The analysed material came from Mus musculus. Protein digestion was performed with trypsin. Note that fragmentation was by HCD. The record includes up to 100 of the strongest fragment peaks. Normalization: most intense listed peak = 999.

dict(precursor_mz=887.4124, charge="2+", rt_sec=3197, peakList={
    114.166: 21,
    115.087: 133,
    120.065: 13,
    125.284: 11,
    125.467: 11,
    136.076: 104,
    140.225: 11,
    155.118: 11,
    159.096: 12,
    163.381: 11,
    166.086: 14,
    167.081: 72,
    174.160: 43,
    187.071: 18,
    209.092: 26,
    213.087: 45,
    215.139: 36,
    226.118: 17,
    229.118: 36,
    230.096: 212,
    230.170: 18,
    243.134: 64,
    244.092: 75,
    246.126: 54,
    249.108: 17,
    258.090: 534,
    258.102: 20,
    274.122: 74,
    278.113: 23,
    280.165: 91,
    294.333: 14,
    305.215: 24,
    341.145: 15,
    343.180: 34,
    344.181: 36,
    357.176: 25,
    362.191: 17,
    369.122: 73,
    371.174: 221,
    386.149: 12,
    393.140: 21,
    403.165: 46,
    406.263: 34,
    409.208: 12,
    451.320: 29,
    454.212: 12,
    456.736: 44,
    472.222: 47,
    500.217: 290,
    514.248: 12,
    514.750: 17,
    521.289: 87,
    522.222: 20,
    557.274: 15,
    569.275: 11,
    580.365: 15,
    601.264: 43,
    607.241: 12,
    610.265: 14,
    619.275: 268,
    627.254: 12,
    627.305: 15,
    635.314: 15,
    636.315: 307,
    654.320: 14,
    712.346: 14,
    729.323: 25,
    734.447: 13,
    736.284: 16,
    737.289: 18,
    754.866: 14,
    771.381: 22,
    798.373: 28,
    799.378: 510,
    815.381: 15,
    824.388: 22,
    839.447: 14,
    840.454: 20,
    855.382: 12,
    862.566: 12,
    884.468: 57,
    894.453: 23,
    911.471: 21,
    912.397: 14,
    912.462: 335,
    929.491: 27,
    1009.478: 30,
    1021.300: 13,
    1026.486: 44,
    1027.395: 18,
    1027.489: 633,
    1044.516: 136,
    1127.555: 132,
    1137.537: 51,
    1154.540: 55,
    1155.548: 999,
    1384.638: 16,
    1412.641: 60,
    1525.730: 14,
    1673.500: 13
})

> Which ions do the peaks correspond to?
120.07 y1
136.08 immonium Y
215.14 int. LE-CO
226.12 int. QP
229.12 int. LD
230.10 int. PC[+57.0215]-CO
243.13 int. LE
244.09 int. DQ
246.13 int. C[+57.0215]L-CO
249.11 y2
258.09 int. PC[+57.0215]
274.12 int. C[+57.0215]L
305.22 intact tag
341.15 int. DQP
344.18 y3-H2O
357.18 int. LDQ
362.19 y3
371.17 int. PC[+57.0215]L
386.15 int. QPC[+57.0215]
403.17 int. C[+57.0215]LE
406.26 b1
500.22 int. PC[+57.0215]LE
521.29 b2
522.22 y4
601.26 y5-H2O
619.28 y5
636.32 b3
729.32 y6-H2O
771.38 a4
799.38 b4
884.47 a5
894.45 b5-H2O
912.46 b5
1009.48 b6-H2O
1027.49 b6
1127.56 a7
1137.54 b7-H2O
1155.55 b7
1384.64 a9
1412.64 b9

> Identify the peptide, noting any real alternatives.
[+304.2071]-TDDYLDQPC[+57.0215]LET 99%